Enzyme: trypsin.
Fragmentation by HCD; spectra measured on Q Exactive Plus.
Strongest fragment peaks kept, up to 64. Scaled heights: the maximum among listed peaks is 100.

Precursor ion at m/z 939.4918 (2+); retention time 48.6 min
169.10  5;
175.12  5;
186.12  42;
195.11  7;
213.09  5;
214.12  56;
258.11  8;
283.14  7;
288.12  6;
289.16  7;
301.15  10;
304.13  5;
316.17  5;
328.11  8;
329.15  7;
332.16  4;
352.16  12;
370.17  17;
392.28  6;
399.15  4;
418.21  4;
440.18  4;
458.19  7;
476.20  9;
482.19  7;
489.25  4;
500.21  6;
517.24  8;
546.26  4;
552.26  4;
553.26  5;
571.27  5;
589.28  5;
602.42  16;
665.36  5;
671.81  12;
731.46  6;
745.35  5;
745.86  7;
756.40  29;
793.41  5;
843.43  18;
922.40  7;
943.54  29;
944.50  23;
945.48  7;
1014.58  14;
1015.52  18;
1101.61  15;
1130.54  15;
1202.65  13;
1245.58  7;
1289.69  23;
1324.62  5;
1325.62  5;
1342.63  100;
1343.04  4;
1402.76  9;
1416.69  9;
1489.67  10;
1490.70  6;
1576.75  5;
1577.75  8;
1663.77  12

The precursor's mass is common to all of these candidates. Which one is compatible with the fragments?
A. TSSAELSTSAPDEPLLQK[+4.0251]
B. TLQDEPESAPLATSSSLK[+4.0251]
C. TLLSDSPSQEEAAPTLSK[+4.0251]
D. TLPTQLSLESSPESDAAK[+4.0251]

Answer: A, TSSAELSTSAPDEPLLQK[+4.0251]. For the b and y ions, the match counts are 10 for A, 0 for B, 0 for C and 0 for D.

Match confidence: 99%
Interpreted peaks:
y8	943.54
y12	1289.69
y5	602.42
y10	1101.61
y9	1014.58
y11	1202.65
b5	476.20
b3-18	258.11
b4-18	329.15
b5-18	458.19
y6	731.46
internal SAE	288.12
y3	392.28
y15-17^2+	793.41
b6-18	571.27
b6	589.28